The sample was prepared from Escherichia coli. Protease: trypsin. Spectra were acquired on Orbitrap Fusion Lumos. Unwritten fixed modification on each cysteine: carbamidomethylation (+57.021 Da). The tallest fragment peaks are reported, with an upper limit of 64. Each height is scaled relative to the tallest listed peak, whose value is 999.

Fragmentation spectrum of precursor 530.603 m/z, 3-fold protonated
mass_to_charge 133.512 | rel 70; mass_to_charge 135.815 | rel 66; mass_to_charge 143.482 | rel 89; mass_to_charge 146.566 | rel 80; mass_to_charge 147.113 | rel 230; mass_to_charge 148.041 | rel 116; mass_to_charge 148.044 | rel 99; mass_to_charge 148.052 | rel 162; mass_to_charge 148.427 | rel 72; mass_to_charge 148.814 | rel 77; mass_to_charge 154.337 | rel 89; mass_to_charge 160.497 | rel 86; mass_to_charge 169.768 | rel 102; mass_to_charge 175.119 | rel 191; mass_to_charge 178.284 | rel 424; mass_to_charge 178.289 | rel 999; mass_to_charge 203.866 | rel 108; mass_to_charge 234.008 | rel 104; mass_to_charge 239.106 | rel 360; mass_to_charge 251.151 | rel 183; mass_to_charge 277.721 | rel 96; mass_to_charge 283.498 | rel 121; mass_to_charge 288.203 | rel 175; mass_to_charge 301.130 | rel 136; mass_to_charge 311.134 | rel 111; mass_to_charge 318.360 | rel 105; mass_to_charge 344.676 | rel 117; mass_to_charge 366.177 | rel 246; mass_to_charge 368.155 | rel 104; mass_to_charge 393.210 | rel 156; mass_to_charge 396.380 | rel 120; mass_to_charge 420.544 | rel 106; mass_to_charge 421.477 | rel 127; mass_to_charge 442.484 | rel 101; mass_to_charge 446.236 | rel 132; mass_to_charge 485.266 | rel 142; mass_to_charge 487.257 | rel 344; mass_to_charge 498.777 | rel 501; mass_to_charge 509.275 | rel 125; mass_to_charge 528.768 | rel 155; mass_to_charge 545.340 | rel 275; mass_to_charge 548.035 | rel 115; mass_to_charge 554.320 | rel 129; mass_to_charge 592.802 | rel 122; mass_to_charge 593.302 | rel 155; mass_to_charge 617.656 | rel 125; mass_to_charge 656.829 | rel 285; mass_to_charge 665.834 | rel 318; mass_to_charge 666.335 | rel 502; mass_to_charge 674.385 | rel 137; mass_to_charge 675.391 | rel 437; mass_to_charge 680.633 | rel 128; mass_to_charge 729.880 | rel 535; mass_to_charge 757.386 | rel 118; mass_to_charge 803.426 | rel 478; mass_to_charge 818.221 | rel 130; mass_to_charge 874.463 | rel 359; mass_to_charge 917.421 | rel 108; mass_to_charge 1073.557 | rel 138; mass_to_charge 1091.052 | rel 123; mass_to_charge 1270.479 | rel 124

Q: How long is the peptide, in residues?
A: The peptide has 13 residues.

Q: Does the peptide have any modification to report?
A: Negative.

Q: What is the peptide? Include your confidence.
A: MKEQQAAEELREK [0.99]

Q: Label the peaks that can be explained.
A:
729.880  y12²⁺
666.335  y11²⁺ iso1
803.426  y6
874.463  y7
665.834  y11²⁺
656.829  y11-H2O²⁺
545.340  y4
147.113  y1
393.210  y6-H2O²⁺
593.302  y10-NH3²⁺ iso1
528.768  y9-NH3²⁺
1073.557  y9
674.385  y5
592.802  y10-NH3²⁺

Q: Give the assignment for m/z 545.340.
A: The peak at m/z 545.340 is the ion y4, which here means the last 4 residues (LREK), charge 1+.